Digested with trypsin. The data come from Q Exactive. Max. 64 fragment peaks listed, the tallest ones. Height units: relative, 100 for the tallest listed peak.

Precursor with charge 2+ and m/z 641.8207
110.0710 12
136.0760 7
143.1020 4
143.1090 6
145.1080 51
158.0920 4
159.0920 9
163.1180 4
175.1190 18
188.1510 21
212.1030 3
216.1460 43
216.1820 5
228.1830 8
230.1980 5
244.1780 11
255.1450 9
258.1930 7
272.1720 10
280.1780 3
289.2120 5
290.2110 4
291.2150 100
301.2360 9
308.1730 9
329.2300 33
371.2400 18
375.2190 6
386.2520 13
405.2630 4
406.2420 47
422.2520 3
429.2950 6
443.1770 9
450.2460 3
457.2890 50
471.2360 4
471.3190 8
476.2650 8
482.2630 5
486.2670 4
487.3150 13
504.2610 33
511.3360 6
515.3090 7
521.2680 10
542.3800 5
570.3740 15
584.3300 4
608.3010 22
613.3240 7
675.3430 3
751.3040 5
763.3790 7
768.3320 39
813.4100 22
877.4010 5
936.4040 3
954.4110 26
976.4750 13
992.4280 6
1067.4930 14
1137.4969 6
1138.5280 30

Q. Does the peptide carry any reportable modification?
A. Modified: yes (an iTRAQ 4-plex tag on the N-terminus, carbamidomethylation on C4 and an iTRAQ 4-plex tag on K8).

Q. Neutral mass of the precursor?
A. Computed: 1281.627 Da. Method: (m/z − 1.00728) × 2.

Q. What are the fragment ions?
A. tag ion 145.11 | W immonium 159.09 | a1 188.15 | b1 216.15 | y1 291.22 | a2 301.24 | b2 329.23 | y2 406.24 | a3 487.32 | b3 515.31 | y3 521.27 | y4 608.30 | b4 675.34 | y5-NH3 751.30 | y5 768.33 | b6 877.40 | y6-H2O 936.40 | y6 954.41 | b7 992.43 | y7 1067.49

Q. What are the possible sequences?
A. [+144.1021]-ALWC[+57.0215]SDDK[+144.1021]
Conf.: 0.99
Other contenders: none

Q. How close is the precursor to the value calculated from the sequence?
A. Calculated m/z: 641.8206; error: +0.1 ppm.

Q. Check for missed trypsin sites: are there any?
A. None present.

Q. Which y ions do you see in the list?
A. y1, y2, y3, y4, y5, y6 and y7.

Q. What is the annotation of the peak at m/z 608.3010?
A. The annotation at m/z 608.3010 is y4, which stands for the last 4 residues (SDDK), charge 1+.